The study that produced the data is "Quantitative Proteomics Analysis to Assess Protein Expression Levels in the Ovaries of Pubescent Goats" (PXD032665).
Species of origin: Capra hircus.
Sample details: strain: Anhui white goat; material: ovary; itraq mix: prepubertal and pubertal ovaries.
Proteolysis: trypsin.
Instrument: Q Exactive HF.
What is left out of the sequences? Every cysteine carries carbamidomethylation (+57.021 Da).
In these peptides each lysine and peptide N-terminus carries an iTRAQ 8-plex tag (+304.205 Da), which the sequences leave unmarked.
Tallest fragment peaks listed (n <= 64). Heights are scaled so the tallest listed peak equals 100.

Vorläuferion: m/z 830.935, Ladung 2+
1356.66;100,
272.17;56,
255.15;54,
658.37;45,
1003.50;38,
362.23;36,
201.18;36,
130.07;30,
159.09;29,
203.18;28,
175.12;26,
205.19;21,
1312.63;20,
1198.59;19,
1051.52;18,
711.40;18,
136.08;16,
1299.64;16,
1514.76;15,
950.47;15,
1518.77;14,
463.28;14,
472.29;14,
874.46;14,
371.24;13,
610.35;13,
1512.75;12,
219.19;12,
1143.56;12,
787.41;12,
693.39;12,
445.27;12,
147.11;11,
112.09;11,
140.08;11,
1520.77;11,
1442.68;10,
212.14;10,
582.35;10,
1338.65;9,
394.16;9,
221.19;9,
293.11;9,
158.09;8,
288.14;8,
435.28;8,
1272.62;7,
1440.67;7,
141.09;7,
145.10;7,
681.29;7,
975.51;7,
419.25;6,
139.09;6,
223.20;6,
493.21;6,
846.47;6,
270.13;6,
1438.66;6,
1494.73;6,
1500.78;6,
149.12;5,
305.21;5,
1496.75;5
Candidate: GTFTYEWTVPR (prob. 99%)
Modified residues: only the fixed ones
Formula: C71[13C]7H113N18[15N]O21
Calculated monoisotopic mass: 1659.8564 Da
Backbone bonds with an ion: 10 of 10
Neutral mass: 1659.855 Da
Interpreted peaks:
175.12 → y1
272.17 → y2
371.24 → y3
472.29 → y4
658.37 → y5
787.41 → y6
950.47 → y7
1051.52 → y8
1198.59 → y9
1299.64 → y10
362.23 → b1
463.28 → b2
610.35 → b3
711.40 → b4
874.46 → b5
1003.50 → b6
158.09 → y1-NH3
255.15 → y2-NH3
445.27 → b2-H2O
693.39 → b4-H2O
1272.62 → b8-H2O
435.28 → a2
582.35 → a3
846.47 → a5
975.51 → a6
270.13 → int. WT-H2O
288.14 → int. WT
293.11 → int. YE
394.16 → int. TYE
112.09 → Imm-R-NH3
136.08 → Imm-Y
159.09 → Imm-W